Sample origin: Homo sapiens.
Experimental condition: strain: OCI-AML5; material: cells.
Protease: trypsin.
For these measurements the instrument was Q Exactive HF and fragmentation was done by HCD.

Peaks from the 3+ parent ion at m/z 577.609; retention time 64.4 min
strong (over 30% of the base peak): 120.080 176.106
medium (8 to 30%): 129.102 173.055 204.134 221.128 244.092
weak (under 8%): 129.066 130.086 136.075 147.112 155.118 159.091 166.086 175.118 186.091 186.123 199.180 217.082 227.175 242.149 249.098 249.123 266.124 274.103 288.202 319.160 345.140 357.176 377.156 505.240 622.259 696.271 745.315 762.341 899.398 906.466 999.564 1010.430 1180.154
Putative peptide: FTDGALVQHQEWDGK (confidence 99%)
Share of listed intensity explained: 72%
Bonds covered: 7 of 14
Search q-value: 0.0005
Precursor neutral mass: 1729.805 Da
Explained peaks: {"120.08": "immonium F", "129.07": "int. GA", "129.10": "y_1-H2O", "130.09": "y_1-NH3", "147.11": "y_1", "159.09": "immonium W", "173.06": "int. DG", "186.12": "y_2-H2O", "204.13": "y_2", "217.08": "int. TD", "221.13": "a_2", "242.15": "int. GAL", "244.09": "int. DGA", "249.12": "b_2", "266.12": "int. QH", "274.10": "int. TDG", "319.16": "y_3", "345.14": "int. TDGA", "357.18": "int. DGAL", "505.24": "y_4", "745.32": "y_6-NH3", "762.34": "y_6", "899.40": "y_7", "1010.43": "y_8-NH3"}